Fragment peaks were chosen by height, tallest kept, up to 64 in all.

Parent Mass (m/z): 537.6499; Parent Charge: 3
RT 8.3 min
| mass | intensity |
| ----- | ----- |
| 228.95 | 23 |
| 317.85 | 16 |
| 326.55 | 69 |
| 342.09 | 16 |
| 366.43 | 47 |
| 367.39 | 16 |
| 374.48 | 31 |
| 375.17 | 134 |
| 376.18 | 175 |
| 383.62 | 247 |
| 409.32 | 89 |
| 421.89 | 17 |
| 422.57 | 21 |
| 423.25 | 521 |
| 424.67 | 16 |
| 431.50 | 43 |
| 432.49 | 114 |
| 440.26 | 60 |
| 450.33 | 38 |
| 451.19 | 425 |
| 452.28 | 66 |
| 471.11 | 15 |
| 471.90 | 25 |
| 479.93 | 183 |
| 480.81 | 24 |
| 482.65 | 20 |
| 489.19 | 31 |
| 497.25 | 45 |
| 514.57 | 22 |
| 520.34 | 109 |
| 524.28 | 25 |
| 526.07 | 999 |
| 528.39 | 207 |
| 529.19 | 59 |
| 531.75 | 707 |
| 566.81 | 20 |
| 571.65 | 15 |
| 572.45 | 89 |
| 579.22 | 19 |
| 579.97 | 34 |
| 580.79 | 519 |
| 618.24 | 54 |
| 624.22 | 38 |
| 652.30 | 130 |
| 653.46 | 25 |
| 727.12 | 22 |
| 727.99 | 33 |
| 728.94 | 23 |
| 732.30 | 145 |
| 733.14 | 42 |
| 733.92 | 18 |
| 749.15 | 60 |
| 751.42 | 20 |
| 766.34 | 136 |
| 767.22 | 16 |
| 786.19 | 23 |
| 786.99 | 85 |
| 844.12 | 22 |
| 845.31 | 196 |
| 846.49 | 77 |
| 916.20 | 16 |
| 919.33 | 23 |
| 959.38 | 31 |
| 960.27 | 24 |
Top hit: (itraq8)-AIENINNSK(itraq8) - very strong, 99%
Calculated monoisotopic mass: 1609.9249 Da | Precursor error: +1.8 ppm | Share of listed intensity explained: 62% | Bond coverage: 7 of 8 | Protein: Ribose-phosphate pyrophosphokinase 3 (PRS3, P38689) | Location: 259-267 | Measured neutral mass: 1609.928 Da | Stretches of unproven order: N7-S8
Fragment ions: 375.17: y4-17(2+) or y4-18(2+), 376.18: b1, 383.62: y4(2+), 423.25: b5(2+), 440.26: y5(2+), 451.19: y1, 452.28: y1+i, 489.19: b2, 497.25: y6(2+), 520.34: y2-18, 528.39: b7-18(2+), 531.75: parent-18(3+), 580.79: b8(2+), 652.30: y3, 653.46: y3+i, 732.30: b4, 733.14: b4+i, 766.34: y4, 767.22: y4+i, 845.31: b5, 846.49: b5+i, 959.38: b6, 960.27: b6+i

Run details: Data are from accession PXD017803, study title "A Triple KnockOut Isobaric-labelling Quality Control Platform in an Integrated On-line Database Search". The specimen is from Saccharomyces cerevisiae. The proteins underwent trypsin digestion. The experiment used CID for fragmentation. MS2 resolution: low (0.5 m/z tolerance).